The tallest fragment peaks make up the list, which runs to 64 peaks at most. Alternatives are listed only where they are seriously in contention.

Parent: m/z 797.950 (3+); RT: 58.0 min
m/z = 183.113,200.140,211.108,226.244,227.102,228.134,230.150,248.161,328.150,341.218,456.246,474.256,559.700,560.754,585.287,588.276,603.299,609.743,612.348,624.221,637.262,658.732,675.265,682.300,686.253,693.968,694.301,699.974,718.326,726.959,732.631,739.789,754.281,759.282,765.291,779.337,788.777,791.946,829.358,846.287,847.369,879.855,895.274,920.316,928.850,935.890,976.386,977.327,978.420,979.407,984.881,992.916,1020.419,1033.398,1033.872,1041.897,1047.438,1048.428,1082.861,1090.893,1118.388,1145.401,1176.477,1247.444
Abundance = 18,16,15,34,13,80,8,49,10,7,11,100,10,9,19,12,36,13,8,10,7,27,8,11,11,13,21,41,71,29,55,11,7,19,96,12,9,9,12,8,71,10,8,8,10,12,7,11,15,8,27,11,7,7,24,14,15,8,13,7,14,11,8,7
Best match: LNLDRS[Phospho]S[Phospho]GDES[Phospho]MEDEPETK (98%)
Chemical formula: C85H141N24O48P3S
Theoretical neutral mass: 2390.8264 Da
Share of listed intensity explained: 65%
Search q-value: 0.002
Precursor neutral mass: 2390.828 Da
What each peak is: y2 at 248.161, y4 at 474.256, y5 at 603.299, y6 at 718.326, y7 at 847.369, y9 at 1145.401, y17^2 at 1082.861, b2 at 228.134, b3 at 341.218, b4 at 456.246, b5 at 612.348, b6 at 779.337, b9 at 1118.388, b9^2 at 559.700, b10 at 1247.444, b10^2 at 624.221, b14^2 at 895.274, y2-H2O at 230.150, y5-H2O at 585.287, y7-H2O at 829.358, y9-H3PO4 at 1047.438, y10-H3PO4 at 1176.477, y16-H3PO4^2 at 977.327, y17-H3PO4^2 at 1033.872, y18-H3PO4^2 at 1090.893, b2-NH3 at 211.108, b9-H3PO4 at 1020.419, b11-H3PO4^2 at 658.732, b13-H3PO4^2 at 788.777, b14-H3PO4^2 at 846.287, a2 at 200.140, precursor-H3PO4^3 at 765.291, precursor-H2O^3 at 791.946, int EP at 227.102, int PET at 328.150

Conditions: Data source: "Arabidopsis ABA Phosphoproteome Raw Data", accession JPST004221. Sample from Arabidopsis thaliana. Conditions of this sample: strain: Col-0; genotype: wild type; material: root; treatment: abscisic acid (ABA); dose: 50 µM; time: 0 min; extract: phosphopeptide enrichment (HAMMOC). Digestion was done with trypsin. Recorded with HCD fragmentation (instrument: Q Exactive).